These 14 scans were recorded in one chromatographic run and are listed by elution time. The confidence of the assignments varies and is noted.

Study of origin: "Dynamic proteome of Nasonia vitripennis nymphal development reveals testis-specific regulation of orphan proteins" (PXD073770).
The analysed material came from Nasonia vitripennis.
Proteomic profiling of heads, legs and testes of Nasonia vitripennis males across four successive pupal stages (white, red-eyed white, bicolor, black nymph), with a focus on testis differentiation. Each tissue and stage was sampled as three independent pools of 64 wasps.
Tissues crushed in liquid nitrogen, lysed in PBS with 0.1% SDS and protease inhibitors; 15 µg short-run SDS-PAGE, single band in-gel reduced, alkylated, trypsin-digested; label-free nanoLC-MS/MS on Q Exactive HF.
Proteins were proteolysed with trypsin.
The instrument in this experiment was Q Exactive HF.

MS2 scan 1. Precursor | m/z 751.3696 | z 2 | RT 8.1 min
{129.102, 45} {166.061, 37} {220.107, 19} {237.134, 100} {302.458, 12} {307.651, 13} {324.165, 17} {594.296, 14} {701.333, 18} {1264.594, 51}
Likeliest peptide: VHSNGVSDEAEKTK at M+1, probable, 90%
PTMs: none
Chemical formula: C61H101N19O25
Bond coverage: 4 of 13
Order not fixed by the main ion series: N4-V6, S7-K14
Fragment assignments:
  1264.594 y(12)
  701.333 y(13) 2+
  237.134 b(2)
  324.165 b(3)
  594.296 b(6)
  129.102 y(1)-H2O

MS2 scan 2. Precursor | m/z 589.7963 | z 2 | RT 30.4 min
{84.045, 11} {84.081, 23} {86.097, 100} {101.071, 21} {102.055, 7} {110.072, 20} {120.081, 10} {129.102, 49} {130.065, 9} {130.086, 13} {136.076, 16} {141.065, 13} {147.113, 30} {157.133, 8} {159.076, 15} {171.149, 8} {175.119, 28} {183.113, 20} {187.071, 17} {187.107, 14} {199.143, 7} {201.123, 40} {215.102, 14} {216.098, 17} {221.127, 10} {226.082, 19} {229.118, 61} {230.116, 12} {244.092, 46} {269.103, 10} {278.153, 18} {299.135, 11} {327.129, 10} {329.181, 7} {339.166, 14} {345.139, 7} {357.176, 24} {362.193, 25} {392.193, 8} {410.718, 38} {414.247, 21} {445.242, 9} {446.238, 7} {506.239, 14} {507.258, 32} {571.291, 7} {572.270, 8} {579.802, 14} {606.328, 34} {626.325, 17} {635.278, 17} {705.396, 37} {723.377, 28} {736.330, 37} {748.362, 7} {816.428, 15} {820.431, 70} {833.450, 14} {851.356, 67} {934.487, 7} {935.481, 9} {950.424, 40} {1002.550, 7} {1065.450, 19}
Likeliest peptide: ADGTQVVTQMK at M+1, confident, 99%
PTMs: none
Chemical formula: C48H84N14O18S
Bond coverage: 8 of 10
Order not fixed by the main ion series: A1-D2, T8-Q9
Fragment assignments:
  147.113 y(1)
  278.153 y(2)
  507.258 y(4)
  606.328 y(5)
  705.396 y(6)
  833.450 y(7)
  187.071 b(2)
  244.092 b(3)
  345.139 b(4)
  572.270 b(6)
  129.102 y(1)-H2O
  130.086 y(1)-NH3
  816.428 y(7)-NH3
  226.082 b(3)-H2O
  327.129 b(4)-H2O
  159.076 a(2)
  216.098 a(3)
  329.181 int(TQV)
  84.045 Imm-Q-NH3
  84.081 Imm-K-NH3
  101.071 Imm-Q

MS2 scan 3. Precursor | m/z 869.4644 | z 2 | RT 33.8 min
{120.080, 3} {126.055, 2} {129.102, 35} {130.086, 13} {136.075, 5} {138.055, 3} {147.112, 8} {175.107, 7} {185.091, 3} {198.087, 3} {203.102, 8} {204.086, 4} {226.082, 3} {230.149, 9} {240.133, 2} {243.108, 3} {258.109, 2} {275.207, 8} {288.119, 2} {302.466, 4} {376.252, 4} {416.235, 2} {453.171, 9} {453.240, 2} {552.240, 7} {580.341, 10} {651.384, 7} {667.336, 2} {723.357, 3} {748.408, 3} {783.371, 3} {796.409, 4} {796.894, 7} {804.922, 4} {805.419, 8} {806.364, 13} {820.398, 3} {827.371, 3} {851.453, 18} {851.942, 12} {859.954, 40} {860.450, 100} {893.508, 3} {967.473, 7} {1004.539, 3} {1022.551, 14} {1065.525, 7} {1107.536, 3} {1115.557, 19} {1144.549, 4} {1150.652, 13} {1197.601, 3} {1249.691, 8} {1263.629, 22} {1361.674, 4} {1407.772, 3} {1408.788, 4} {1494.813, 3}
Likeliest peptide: QNSGTVKEEIAGFTKK at M+1, confident, 99%
PTMs: none
Chemical formula: C75H125N21O26
Bond coverage: 12 of 15
Order not fixed by the main ion series: G4-T5, E9-I10, G12-F13
Fragment assignments:
  147.112 y(1)
  275.207 y(2)
  376.252 y(3)
  580.341 y(5)
  651.384 y(6)
  893.508 y(8)
  1022.551 y(9)
  1150.652 y(10)
  1249.691 y(11)
  1407.772 y(13)
  1494.813 y(14)
  804.922 y(15) 2+
  243.108 b(2)
  1361.674 b(13)
  129.102 y(1)-H2O
  130.086 y(1)-NH3
  1004.539 y(9)-H2O
  796.409 y(15)-NH3 2+
  226.082 b(2)-NH3
  723.357 b(14)-NH3 2+
  859.954 prec-H2O 2+
  860.450 prec-NH3 2+
  230.149 int(TK)
  120.080 Imm-F
  805.419 y(15) 2+ M+1

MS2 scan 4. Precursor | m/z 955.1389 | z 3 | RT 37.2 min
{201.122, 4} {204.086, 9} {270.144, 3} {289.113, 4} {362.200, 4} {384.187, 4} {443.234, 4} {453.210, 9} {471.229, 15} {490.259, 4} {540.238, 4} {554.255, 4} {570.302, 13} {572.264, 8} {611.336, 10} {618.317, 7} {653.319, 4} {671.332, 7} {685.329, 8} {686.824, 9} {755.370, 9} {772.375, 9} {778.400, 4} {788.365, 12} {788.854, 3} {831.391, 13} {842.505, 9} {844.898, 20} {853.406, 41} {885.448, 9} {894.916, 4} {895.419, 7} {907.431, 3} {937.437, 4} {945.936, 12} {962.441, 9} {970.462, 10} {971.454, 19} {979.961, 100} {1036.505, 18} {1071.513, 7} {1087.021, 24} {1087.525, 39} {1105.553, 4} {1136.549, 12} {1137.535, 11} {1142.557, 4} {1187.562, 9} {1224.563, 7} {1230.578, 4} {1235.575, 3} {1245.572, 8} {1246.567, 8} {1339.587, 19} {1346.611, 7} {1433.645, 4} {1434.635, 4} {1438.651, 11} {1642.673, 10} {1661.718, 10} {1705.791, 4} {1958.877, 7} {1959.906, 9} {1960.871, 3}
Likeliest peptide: LSGGSSTVTLPTVNNSTSSTSQHQQSQK at M+2, confident, 99%
PTMs: none
Chemical formula: C115H193N37O48
Bond coverage: 16 of 27
Order not fixed by the main ion series: L1-S2, G3-S5, S6-T7, P11-V13, S21-Q22, S26-K28
Fragment assignments:
  362.200 y(3)
  490.259 y(4)
  618.317 y(5)
  755.370 y(6)
  970.462 y(8)
  1071.513 y(9)
  1245.572 y(11)
  1346.611 y(12)
  1433.645 y(13)
  1661.718 y(15)
  1958.877 y(18)
  979.961 y(18) 2+
  1036.505 y(19) 2+
  1087.021 y(20) 2+
  1136.549 y(21) 2+
  1230.578 y(23) 2+
  201.122 b(2)
  971.454 y(18)-NH3 2+
  384.187 b(5)-H2O
  572.264 b(7)-H2O
  671.332 b(8)-H2O
  772.375 b(9)-H2O
  885.448 b(10)-H2O
  289.113 int(SGGS)
  1087.525 y(20) 2+ M+1
  1246.567 y(11) M+1

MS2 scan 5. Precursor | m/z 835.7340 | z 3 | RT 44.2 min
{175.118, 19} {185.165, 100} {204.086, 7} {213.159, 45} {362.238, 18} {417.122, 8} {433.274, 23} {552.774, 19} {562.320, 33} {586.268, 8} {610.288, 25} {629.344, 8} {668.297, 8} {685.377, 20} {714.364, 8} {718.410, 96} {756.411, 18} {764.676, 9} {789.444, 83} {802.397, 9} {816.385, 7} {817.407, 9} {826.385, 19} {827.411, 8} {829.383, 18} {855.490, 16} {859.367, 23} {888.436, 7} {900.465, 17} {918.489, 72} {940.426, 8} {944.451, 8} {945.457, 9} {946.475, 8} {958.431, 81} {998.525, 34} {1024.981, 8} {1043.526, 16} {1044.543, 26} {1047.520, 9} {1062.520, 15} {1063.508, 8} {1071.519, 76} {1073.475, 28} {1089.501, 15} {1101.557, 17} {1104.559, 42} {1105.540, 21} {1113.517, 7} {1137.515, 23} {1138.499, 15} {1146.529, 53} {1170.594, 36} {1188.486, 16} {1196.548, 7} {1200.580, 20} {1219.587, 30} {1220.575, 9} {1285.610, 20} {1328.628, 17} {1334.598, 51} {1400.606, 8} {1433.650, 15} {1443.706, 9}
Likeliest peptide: LVDEEKDEIVDDGEEAGVEASKK at M+1, confident, 99%
PTMs: none
Chemical formula: C104H170N26O45
Bond coverage: 16 of 22
Order not fixed by the main ion series: L1-V2, D3-E5, G17-V18, S21-K23
Fragment assignments:
  362.238 y(3)
  433.274 y(4)
  562.320 y(5)
  718.410 y(7)
  789.444 y(8)
  918.489 y(9)
  1047.520 y(10)
  1104.559 y(11)
  552.774 y(11) 2+
  1219.587 y(12)
  610.288 y(12) 2+
  1334.598 y(13)
  1433.650 y(14)
  1146.529 y(21) 2+
  764.676 y(21) 3+
  213.159 b(2)
  586.268 b(5)
  714.364 b(6)
  829.383 b(7)
  958.431 b(8)
  1071.519 b(9)
  1170.594 b(10)
  1285.610 b(11)
  900.465 y(9)-H2O
  1137.515 y(21)-H2O 2+
  940.426 b(8)-H2O
  185.165 a(2)
  1043.526 a(9)
  417.122 int(DDGE)

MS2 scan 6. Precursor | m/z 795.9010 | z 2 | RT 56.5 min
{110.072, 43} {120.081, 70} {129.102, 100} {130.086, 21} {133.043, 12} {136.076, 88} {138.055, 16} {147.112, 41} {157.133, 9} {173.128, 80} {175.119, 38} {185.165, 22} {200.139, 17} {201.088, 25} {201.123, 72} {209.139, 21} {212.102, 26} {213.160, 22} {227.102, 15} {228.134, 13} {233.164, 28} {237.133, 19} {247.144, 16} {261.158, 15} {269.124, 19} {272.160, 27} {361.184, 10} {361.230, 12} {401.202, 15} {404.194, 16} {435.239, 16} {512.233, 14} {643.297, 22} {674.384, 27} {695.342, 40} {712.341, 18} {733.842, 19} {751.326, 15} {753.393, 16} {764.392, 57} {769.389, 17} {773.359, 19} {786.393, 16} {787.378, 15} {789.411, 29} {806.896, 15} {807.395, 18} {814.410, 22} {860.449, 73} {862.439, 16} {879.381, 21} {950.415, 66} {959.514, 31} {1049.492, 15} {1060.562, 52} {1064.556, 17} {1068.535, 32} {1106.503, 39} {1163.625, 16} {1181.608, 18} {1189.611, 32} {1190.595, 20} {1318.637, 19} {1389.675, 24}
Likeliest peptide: SIAEETVADLEKER at M+1, confident, 99%
PTMs: none
Chemical formula: C66H112N18O27
Bond coverage: 9 of 13
Order not fixed by the main ion series: S1-I2, L10-E13
Fragment assignments:
  175.119 y(1)
  674.384 y(5)
  789.411 y(6)
  860.449 y(7)
  959.514 y(8)
  1060.562 y(9)
  1189.611 y(10)
  1318.637 y(11)
  1389.675 y(12)
  695.342 y(12) 2+
  201.123 b(2)
  272.160 b(3)
  401.202 b(4)
  512.233 b(5)-H2O
  712.341 b(7)-H2O
  173.128 a(2)
  786.393 prec-H2O 2+

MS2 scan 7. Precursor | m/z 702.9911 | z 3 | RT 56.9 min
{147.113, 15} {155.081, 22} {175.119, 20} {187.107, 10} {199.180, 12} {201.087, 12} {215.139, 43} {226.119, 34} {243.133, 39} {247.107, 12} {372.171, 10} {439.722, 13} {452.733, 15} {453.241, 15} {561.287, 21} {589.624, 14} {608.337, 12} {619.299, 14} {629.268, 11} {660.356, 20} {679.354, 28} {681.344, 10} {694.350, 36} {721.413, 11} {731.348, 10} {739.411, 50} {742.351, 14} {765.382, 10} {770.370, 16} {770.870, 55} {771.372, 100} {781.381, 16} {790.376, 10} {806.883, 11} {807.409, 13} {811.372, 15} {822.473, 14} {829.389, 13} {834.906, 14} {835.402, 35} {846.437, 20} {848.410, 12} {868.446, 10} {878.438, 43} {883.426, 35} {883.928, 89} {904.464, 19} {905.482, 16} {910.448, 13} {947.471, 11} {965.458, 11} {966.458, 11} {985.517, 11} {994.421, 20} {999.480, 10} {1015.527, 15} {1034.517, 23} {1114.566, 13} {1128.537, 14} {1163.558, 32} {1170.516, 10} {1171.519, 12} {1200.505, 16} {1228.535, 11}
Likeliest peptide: DSFDRNTSAFSPSLEYNR at M+1, probable, 90%
PTMs: none
Chemical formula: C90H132N26O33
Bond coverage: 6 of 17
Order not fixed by the main ion series: D1-A9, L14-N17
Fragment assignments:
  175.119 y(1)
  694.350 y(5)
  781.381 y(6)
  878.438 y(7)
  439.722 y(7) 2+
  965.458 y(8)
  994.421 b(9)
  1228.535 b(11)
  947.471 y(8)-H2O
  966.458 y(8) M+1

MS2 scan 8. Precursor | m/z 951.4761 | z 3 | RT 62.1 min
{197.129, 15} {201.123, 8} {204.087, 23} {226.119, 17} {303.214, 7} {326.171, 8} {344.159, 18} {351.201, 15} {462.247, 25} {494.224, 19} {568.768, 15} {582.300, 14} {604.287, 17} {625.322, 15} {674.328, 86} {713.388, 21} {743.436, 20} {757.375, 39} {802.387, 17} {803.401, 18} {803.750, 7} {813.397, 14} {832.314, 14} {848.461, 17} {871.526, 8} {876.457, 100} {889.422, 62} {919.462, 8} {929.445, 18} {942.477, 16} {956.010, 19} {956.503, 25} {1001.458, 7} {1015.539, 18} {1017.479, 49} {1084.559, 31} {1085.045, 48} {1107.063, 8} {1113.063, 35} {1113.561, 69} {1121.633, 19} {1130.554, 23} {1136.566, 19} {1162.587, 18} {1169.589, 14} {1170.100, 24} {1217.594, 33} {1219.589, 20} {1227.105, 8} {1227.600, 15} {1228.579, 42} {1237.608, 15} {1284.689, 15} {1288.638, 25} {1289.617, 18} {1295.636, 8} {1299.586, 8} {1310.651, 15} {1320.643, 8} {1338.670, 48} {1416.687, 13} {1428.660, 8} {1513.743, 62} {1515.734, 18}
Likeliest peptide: EGPIDLGPC[Carbamidomethyl]PSGDQWVQ[Deamidated]AAKPTIEKR at M+2, possible, 45% / EGPIDLGPC[Carbamidomethyl]PSGDQ[Deamidated]WVQAAKPTIEKR at M+2, possible, 40%
Fragment assignments (best match):
  303.214 y(2)
  743.436 y(6)
  871.526 y(7)
  956.503 y(17) 2+
  1085.045 y(19) 2+
  1113.561 y(20) 2+
  1170.100 y(21) 2+
  1227.600 y(22) 2+
  625.322 b(6)
  1338.670 b(25) 2+
  494.224 b(5)-H2O
  326.171 int(PID)

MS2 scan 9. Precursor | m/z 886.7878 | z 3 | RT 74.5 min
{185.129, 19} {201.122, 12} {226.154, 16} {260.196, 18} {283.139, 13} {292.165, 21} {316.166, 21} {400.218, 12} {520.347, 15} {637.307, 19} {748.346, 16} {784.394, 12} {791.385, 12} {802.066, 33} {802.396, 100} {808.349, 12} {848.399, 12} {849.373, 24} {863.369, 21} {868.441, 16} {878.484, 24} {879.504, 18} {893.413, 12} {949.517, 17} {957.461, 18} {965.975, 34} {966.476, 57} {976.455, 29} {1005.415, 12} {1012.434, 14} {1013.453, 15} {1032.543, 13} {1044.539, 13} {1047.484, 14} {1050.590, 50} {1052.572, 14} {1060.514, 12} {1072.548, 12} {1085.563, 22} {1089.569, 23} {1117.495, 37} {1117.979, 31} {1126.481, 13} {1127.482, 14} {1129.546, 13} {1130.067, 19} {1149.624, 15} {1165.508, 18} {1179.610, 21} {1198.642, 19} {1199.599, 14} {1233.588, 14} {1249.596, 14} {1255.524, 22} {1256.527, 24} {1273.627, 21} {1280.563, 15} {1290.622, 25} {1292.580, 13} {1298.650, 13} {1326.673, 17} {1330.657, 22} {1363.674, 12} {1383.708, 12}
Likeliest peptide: VGNVTERTDLIQGPSLLDTDELDR at M+2, probable, 90%
PTMs: none
Chemical formula: C111H186N32O43
Bond coverage: 8 of 23
Order not fixed by the main ion series: V1-L10, P14-S15, T19-R24
Fragment assignments:
  748.346 y(6)
  863.369 y(7)
  976.455 y(8)
  1273.627 y(11)
  637.307 y(11) 2+
  1330.657 y(12)
  1085.563 b(10)
  1198.642 b(11)
  1383.708 b(13)
  784.394 b(15) 2+

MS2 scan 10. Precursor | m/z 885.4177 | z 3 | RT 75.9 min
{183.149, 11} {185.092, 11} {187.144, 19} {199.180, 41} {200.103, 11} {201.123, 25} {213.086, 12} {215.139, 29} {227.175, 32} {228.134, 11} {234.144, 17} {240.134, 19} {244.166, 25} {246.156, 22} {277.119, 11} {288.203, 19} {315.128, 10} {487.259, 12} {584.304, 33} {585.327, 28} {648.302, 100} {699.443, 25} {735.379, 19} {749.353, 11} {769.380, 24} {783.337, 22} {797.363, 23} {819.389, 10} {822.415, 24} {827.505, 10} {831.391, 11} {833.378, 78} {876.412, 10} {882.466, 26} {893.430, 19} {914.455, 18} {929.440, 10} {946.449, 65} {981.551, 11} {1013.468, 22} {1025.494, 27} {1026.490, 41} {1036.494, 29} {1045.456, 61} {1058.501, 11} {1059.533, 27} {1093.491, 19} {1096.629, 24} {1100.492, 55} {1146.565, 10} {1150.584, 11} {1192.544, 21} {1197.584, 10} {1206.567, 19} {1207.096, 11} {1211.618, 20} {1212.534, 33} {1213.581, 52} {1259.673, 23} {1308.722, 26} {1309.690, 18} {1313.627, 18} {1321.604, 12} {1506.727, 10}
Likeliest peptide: TSHGDDLGYVFEANSILGQPM[Oxidation]EQK at M+2, probable, 85%
PTMs: oxidation on M21
Chemical formula: C114H174N30O41S
Bond coverage: 8 of 23
Order not fixed by the main ion series: T1-G8, Y9-V10, E12-N14, G18-Q19, P20-K24
Fragment assignments:
  648.302 y(5)
  833.378 y(7)
  946.449 y(8)
  1059.533 y(9)
  1146.565 y(10)
  783.337 b(8)
  1045.456 b(10)
  1192.544 b(11)
  584.304 y(5)-CH4SO
  769.380 y(7)-CH4SO
  882.466 y(8)-CH4SO
  929.440 y(8)-NH3
  1313.627 y(12)-H2O
  315.128 int(EAN)

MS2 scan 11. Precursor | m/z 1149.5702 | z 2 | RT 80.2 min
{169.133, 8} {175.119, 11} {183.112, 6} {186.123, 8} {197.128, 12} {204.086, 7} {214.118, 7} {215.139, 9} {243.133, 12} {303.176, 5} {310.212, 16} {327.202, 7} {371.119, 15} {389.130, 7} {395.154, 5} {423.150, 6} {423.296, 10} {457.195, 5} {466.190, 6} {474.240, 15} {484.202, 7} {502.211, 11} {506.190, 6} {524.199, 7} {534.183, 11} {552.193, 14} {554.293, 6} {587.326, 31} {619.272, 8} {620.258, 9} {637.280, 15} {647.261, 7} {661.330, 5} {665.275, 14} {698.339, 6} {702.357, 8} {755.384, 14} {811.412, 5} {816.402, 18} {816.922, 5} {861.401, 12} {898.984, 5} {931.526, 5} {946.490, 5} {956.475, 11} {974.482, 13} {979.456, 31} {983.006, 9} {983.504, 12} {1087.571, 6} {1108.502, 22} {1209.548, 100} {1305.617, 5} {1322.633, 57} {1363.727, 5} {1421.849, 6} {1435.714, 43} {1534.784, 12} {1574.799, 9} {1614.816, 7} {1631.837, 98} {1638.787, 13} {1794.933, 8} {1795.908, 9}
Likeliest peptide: IEGSDYPVLITEYNDLGNQR at M+2, confident, 99%
PTMs: none
Chemical formula: C100H154N26O36
Bond coverage: 15 of 19
Order not fixed by the main ion series: I1-E2, G3-D5, G17-N18
Fragment assignments:
  175.119 y(1)
  303.176 y(2)
  474.240 y(4)
  587.326 y(5)
  702.357 y(6)
  816.402 y(7)
  979.456 y(8)
  1108.502 y(9)
  1209.548 y(10)
  1322.633 y(11)
  1435.714 y(12)
  1534.784 y(13)
  1631.837 y(14)
  243.133 b(2)
  502.211 b(5)
  665.275 b(6)
  861.401 b(8)
  974.482 b(9)
  1087.571 b(10)
  1305.617 y(11)-NH3
  1614.816 y(14)-NH3
  484.202 b(5)-H2O
  647.261 b(6)-H2O
  956.475 b(9)-H2O
  215.139 a(2)
  637.280 a(6)
  946.490 a(9)
  169.133 int(PV-CO)
  197.128 int(PV)
  310.212 int(PVL)
  389.130 int(EGSD)
  423.150 int(GSDY)
  423.296 int(PVLI)

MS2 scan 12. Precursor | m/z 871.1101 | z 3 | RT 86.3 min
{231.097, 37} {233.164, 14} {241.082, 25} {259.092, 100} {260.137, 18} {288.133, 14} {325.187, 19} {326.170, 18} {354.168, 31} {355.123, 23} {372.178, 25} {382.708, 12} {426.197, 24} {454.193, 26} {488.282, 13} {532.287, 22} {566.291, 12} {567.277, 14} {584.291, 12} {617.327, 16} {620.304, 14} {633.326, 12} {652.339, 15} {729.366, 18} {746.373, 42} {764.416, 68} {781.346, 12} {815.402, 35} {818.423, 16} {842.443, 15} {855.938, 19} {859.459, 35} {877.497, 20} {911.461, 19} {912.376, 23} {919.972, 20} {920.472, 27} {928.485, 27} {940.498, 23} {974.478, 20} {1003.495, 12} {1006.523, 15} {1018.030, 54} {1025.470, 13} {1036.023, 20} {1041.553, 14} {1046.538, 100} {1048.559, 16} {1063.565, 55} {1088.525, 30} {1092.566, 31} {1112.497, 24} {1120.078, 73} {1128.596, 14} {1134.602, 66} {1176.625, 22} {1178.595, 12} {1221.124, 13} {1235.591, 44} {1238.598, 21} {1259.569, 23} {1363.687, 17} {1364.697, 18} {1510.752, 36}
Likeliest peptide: EEIFGPVQSIFKFNDIEEAIER at M+1, confident, 99%
PTMs: none
Chemical formula: C119H180N28O38
Bond coverage: 15 of 21
Order not fixed by the main ion series: P6-V7, S9-I10, A19-R22
Fragment assignments:
  488.282 y(4)
  617.327 y(5)
  746.373 y(6)
  859.459 y(7)
  974.478 y(8)
  1088.525 y(9)
  1235.591 y(10)
  1363.687 y(11)
  1510.752 y(12)
  855.938 y(14) 2+
  919.972 y(15) 2+
  1018.030 y(17) 2+
  1046.538 y(18) 2+
  1120.078 y(19) 2+
  1176.625 y(20) 2+
  259.092 b(2)
  372.178 b(3)
  911.461 y(15)-NH3 2+
  241.082 b(2)-H2O
  354.168 b(3)-H2O
  231.097 a(2)
  325.187 int(PVQ)
  920.472 y(15) 2+ M+1
  1364.697 y(11) M+1

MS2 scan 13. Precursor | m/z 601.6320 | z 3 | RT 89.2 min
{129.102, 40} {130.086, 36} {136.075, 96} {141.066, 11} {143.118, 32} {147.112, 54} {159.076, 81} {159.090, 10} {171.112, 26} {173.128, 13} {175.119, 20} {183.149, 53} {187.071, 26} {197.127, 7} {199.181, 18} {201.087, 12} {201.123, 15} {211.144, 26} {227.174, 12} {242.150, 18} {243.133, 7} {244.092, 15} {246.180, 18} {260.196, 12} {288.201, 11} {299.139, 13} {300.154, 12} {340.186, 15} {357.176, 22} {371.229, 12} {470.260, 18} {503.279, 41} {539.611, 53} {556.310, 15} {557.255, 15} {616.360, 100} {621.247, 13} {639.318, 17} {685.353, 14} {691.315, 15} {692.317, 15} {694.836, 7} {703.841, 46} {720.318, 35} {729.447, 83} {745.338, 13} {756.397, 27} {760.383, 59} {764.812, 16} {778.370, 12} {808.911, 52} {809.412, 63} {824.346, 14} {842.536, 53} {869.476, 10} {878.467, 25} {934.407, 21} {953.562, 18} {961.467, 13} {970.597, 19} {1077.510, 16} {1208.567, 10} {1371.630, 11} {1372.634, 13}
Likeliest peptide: DAPLESIGELAEFYVK, carrying a sodium ion in place of a proton (+21.982 Da) at an undetermined site, probable, 90%
Fragment assignments:
  147.112 y(1)
  246.180 y(2)
  556.310 y(4)
  685.353 y(5)
  756.397 y(6)
  869.476 y(7)
  1077.510 y(9)
  639.318 y(11) 2+
  703.841 y(12) 2+
  760.383 y(13) 2+
  808.911 y(14) 2+
  539.611 y(14) 3+
  187.071 b(2)
  934.407 b(9)
  129.102 y(1)-H2O
  130.086 y(1)-NH3
  694.836 y(12)-H2O 2+
  159.076 a(2)
  340.186 int(PLE)
  136.075 Imm-Y
  809.412 y(14) 2+ M+1

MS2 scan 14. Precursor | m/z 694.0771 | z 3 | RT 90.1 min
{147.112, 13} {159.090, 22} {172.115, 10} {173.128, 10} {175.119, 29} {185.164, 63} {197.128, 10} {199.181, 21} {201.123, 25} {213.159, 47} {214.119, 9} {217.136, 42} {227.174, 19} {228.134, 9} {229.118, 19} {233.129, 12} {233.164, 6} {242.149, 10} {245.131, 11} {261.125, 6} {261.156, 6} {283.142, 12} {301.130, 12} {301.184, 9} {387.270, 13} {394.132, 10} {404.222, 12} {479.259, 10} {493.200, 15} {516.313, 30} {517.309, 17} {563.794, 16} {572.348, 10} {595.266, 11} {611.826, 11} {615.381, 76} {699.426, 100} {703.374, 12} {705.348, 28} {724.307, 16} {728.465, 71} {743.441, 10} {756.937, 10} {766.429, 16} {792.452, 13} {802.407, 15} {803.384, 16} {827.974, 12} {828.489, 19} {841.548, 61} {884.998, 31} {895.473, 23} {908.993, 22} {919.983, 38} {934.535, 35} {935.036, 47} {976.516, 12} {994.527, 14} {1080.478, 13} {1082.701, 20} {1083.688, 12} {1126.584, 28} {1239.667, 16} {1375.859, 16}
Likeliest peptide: LVVNAADPPVGALLIVEIVR with a sodium ion in place of a proton (+21.982 Da); the site is not settled, probable, 90%
Fragment assignments:
  175.119 y(1)
  387.270 y(3)
  516.313 y(4)
  615.381 y(5)
  728.465 y(6)
  841.548 y(7)
  1082.701 y(10)
  1375.859 y(13)
  756.937 y(14) 2+
  792.452 y(15) 2+
  827.974 y(16) 2+
  884.998 y(17) 2+
  934.535 y(18) 2+
  213.159 b(2)
  705.348 b(7)
  802.407 b(8)
  1126.584 b(12)
  1239.667 b(13)
  185.164 a(2)
  197.128 int(PV)
  199.181 int(LL-CO)
  201.123 int(VE-CO)
  214.119 int(VN)
  227.174 int(LL)
  228.134 int(VGA)
  229.118 int(VE)
  242.149 int(GAL)
  394.132 int(NAAD[Cation:Na])
  935.036 y(18) 2+ M+1